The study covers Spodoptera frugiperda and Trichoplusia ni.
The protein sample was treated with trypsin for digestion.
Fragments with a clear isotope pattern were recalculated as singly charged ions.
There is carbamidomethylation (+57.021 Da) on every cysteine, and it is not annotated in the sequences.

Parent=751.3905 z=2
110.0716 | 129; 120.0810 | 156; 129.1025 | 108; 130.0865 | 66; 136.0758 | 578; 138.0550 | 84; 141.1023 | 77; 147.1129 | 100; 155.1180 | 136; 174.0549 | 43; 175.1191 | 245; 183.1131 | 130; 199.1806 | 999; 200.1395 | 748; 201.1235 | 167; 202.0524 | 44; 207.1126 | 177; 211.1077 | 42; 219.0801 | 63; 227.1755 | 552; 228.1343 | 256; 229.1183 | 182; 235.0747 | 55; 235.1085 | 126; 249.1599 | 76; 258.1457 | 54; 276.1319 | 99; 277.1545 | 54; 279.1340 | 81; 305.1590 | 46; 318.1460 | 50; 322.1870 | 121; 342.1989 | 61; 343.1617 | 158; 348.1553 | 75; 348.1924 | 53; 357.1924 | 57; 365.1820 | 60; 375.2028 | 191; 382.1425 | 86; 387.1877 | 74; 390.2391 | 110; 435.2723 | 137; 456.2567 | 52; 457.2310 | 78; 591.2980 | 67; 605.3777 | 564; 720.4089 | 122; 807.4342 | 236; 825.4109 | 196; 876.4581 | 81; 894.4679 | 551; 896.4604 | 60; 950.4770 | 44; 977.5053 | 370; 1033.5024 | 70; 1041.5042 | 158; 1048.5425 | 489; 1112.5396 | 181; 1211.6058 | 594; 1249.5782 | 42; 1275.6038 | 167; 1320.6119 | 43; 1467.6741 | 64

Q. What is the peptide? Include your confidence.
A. IIYAM(ox)SSDGLLFR, 99%

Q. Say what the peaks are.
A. y1 175.1191, y2 322.1870, y3 435.2723, y5 605.3777, y6 720.4089, y7 807.4342, y8 894.4679, y9 1041.5042, y10 1112.5396, y11 1275.6038, b2 227.1755, b3 390.2391, y2-17 305.1590, y8-18 876.4581, y9-64 977.5053, y10-64 1048.5425, y11-64 1211.6058, a2 199.1806, int. YA-28 207.1126, int. AM(ox) 219.0801, int. M(ox)S 235.0747, int. YA 235.1085, int. IY-28 249.1599, int. IY 277.1545, int. IYA 348.1924, int. YAM(ox) 382.1425, Imm-F 120.0810, Imm-Y 136.0758

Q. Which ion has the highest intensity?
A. Ion a2 is the peak at m/z 199.1806: the first 2 residues (II), charge 1+, minus CO.

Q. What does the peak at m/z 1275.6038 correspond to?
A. That's y11 at m/z 1275.6038, in other words the last 11 residues (YAMSSDGLLFR), charge 1+.

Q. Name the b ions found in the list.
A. b2 and b3.

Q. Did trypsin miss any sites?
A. Zero.